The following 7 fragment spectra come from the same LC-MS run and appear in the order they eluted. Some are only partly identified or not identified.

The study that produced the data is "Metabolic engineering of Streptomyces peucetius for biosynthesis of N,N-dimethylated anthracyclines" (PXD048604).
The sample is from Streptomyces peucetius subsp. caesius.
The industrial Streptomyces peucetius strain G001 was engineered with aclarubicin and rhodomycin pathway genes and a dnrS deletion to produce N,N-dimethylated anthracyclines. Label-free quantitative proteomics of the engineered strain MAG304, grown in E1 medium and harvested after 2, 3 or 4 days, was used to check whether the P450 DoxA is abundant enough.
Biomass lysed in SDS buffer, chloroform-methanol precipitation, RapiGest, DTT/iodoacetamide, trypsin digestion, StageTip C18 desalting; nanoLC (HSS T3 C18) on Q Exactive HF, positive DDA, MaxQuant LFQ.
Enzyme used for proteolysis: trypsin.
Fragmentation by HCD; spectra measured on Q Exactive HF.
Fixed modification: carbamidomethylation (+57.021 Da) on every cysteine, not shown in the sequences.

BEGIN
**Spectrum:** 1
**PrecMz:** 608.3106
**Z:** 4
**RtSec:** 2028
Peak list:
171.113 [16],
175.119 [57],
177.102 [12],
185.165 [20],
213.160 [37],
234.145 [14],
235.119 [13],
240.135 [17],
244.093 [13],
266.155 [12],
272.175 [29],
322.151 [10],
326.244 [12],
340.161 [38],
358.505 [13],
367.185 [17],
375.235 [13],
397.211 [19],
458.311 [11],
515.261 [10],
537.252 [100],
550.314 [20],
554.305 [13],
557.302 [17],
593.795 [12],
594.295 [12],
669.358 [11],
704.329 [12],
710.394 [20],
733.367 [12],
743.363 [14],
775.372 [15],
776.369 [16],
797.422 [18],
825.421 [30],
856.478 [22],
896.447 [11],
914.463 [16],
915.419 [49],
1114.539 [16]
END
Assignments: nothing assigned
Peptide call: no reliable match
Measured neutral mass: 2429.213 Da

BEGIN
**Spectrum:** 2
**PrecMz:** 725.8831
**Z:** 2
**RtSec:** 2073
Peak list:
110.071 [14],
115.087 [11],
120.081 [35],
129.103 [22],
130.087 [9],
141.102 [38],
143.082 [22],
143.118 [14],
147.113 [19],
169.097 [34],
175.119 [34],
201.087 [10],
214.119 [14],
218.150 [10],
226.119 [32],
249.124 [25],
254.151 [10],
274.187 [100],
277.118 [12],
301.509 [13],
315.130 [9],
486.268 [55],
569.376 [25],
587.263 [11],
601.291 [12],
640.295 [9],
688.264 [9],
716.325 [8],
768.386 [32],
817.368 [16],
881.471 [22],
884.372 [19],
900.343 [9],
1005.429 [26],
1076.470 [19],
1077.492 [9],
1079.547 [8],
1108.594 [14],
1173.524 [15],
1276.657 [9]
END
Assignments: nothing assigned
Peptide call: unknown
Measured neutral mass: 1449.752 Da

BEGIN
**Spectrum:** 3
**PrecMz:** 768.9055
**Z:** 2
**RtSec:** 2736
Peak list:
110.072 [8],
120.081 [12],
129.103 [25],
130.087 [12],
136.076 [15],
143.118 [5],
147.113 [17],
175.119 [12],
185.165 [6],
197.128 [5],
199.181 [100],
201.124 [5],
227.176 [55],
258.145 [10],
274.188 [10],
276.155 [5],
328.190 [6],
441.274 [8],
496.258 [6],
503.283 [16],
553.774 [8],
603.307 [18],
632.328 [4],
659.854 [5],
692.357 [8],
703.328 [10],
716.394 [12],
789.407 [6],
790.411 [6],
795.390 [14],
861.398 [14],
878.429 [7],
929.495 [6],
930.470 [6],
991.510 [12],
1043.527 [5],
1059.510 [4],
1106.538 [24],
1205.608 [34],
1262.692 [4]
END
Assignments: nothing assigned
Peptide call: not identified
Measured neutral mass: 1535.796 Da

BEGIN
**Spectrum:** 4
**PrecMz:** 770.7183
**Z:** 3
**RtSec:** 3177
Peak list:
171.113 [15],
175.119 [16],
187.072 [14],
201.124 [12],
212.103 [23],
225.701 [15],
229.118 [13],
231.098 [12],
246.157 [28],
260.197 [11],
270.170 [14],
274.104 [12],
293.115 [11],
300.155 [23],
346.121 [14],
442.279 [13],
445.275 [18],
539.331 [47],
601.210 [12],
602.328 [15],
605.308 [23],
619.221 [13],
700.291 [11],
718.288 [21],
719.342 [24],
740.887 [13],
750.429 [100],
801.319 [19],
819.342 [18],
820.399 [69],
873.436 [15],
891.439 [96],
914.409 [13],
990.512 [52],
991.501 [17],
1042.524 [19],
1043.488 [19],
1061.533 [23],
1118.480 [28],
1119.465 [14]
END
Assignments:
y1 175.119
y4 442.279
y5 539.331
y5²⁺ 270.170
y7 750.429
Peptide call: VGSMVAYEGFVQYEPNPPAVR [probable, 85%]
Calculated monoisotopic mass: 2309.1151 Da; Measured neutral mass: 2309.133 Da; Order not shown by the fragments: V1-E14, P15-N16, P18-V20

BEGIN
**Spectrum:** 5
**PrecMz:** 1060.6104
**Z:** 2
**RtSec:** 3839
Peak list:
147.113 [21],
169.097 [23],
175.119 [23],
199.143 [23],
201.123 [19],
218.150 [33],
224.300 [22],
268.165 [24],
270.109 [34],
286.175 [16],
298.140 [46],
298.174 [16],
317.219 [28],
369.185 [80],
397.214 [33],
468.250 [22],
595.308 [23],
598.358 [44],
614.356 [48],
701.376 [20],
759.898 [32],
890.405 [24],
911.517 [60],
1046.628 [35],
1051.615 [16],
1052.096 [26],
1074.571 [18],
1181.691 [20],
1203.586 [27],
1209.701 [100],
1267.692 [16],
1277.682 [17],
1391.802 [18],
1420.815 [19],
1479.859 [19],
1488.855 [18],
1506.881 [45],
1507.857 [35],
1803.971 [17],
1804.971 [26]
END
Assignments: nothing assigned
Peptide call: unassigned
Measured neutral mass: 2119.206 Da

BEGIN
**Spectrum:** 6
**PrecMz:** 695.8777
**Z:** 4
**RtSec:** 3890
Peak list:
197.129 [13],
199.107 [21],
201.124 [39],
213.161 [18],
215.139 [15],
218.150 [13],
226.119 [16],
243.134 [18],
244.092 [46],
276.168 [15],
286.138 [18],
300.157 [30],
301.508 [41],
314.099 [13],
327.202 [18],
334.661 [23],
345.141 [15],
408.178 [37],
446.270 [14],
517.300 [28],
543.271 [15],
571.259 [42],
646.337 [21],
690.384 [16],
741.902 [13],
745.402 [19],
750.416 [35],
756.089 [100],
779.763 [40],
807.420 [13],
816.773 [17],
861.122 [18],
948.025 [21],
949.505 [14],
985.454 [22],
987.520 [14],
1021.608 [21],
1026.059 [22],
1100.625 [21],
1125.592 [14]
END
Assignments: nothing assigned
Peptide call: unidentified
Measured neutral mass: 2779.482 Da

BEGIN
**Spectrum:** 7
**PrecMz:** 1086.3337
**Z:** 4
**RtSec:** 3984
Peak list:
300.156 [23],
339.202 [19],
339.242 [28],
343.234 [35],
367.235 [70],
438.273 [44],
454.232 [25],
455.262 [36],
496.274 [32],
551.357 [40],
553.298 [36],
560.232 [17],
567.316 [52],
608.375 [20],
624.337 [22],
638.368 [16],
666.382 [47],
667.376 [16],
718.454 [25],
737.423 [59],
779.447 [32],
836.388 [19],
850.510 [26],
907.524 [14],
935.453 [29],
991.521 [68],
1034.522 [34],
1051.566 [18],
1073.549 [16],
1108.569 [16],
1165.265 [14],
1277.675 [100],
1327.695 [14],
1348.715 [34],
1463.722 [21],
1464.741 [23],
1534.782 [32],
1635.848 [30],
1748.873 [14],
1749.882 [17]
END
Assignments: nothing assigned
Peptide call: not identified
Measured neutral mass: 4341.306 Da